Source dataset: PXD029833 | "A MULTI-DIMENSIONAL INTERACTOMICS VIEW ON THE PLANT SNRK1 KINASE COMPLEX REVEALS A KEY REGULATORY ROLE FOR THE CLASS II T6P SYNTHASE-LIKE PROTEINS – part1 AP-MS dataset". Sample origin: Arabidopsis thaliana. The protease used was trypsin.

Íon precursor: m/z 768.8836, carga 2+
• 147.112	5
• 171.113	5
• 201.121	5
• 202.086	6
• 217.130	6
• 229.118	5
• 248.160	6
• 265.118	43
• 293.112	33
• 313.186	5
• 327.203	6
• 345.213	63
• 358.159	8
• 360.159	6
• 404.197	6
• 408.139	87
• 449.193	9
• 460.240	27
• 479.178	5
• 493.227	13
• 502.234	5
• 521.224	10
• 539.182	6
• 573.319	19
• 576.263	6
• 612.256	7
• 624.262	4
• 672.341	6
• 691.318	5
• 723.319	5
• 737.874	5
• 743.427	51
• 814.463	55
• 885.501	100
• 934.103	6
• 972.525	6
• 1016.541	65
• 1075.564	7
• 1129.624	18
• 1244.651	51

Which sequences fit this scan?
YEDLMAAGIIDPTK (almost certain, 99%)

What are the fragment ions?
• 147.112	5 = y(1)
• 171.113	5 = GI internal
• 201.121	5 = DL-CO internal
• 202.086	6 = unknown
• 217.130	6 = unknown
• 229.118	5 = DL internal
• 248.160	6 = y(2)
• 265.118	43 = a(2)
• 293.112	33 = b(2)
• 313.186	5 = AAGI internal
• 327.203	6 = y(3)-H2O
• 345.213	63 = y(3)
• 358.159	8 = EDL internal
• 360.159	6 = DLM internal
• 404.197	6 = unknown
• 408.139	87 = b(3)
• 449.193	9 = unknown
• 460.240	27 = y(4)
• 479.178	5 = unknown
• 493.227	13 = a(4)
• 502.234	5 = unknown
• 521.224	10 = b(4)
• 539.182	6 = unknown
• 573.319	19 = y(5)
• 576.263	6 = unknown
• 612.256	7 = unknown
• 624.262	4 = unknown
• 672.341	6 = unknown
• 691.318	5 = unknown
• 723.319	5 = unknown
• 737.874	5 = unknown
• 743.427	51 = y(7)
• 814.463	55 = y(8)
• 885.501	100 = y(9)
• 934.103	6 = unknown
• 972.525	6 = unknown
• 1016.541	65 = y(10)
• 1075.564	7 = unknown
• 1129.624	18 = y(11)
• 1244.651	51 = y(12)